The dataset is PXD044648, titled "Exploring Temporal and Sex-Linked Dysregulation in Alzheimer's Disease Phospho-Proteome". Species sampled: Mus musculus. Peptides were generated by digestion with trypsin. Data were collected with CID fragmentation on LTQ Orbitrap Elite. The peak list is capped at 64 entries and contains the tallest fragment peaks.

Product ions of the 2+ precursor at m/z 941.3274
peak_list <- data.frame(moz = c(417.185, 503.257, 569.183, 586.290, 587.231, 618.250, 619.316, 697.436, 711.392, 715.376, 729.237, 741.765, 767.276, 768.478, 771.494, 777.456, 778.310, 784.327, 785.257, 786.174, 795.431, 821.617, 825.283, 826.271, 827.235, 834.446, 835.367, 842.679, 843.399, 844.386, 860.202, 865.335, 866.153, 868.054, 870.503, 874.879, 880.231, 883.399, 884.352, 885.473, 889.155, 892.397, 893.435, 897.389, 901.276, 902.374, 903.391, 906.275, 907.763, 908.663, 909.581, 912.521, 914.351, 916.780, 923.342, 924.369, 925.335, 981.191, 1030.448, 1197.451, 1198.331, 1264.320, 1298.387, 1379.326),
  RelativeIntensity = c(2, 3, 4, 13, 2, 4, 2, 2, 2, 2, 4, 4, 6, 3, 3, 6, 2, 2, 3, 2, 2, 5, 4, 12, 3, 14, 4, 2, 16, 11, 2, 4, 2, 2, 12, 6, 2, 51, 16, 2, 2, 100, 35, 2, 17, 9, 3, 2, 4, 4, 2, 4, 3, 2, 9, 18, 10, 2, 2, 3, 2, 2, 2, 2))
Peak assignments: y4 at 503.26 | b6-H3PO4 at 587.23 | y13-H3PO4²⁺ at 741.77 | y14²⁺ at 826.27 | y7 at 844.39 | y8-H2O at 883.40 | y8-NH3 at 884.35 | y9 at 1030.45 | y10 at 1197.45
Putative IDs:
1. TEADS(+79.97)TS(+79.97)EGPEDEAQR: 60%
2. T(+79.97)EADSTS(+79.97)EGPEDEAQR: 15%
3. TEADST(+79.97)S(+79.97)EGPEDEAQR: 10%
Localization is not certain.
Protein match: Inverted formin-2 (Inf2, Q0GNC1); Species: Mus musculus; Measured neutral mass: 1880.640 Da